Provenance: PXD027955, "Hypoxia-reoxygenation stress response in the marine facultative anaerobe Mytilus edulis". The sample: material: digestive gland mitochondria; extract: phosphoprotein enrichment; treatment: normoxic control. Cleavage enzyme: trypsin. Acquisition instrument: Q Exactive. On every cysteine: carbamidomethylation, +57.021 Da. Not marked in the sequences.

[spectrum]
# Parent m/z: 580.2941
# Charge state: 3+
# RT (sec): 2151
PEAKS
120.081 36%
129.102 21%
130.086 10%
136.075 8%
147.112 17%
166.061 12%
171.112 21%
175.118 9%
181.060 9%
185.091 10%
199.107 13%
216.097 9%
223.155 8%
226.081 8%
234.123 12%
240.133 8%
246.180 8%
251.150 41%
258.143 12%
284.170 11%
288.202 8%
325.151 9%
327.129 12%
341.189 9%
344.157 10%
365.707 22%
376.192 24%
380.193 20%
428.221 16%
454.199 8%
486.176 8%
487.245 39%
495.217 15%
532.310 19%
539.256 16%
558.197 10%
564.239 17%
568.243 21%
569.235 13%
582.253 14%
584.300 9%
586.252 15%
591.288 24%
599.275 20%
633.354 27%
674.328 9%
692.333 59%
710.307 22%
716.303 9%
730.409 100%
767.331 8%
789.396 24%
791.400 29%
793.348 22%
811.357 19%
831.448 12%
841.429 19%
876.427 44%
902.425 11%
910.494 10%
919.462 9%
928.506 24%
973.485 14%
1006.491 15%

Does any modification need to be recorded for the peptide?
No modifications to list.

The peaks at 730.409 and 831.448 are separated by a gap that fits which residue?
Gap: 101.039 | Match: threonine (T) | Residue mass: 101.048

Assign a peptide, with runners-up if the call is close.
{"LHEDSQTPTPTGSLQK": "99%"}

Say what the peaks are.
y1 147.112; y5 532.310; y6 633.354; y7 730.409; y7++ 365.707; y8 831.448; y9 928.506; b2 251.150; b3 380.193; b4 495.217; b5 582.253; b6 710.307; b7 811.357; y1-H2O 129.102; y1-NH3 130.086; y2-NH3 258.143; y9-H2O 910.494; b5-H2O 564.239; b7-H2O 793.348; a2 223.155; PTGSLQ internal 584.300
Another precursor seems to contribute: QNTQNFSQVTYSGHK/3 at m/z 580.28, with y2 284.170; y3 341.189; b3 344.157; y4 428.221; b5 586.252; y5 591.288; y6 692.333; y7 791.400; y8 919.462; y9 1006.491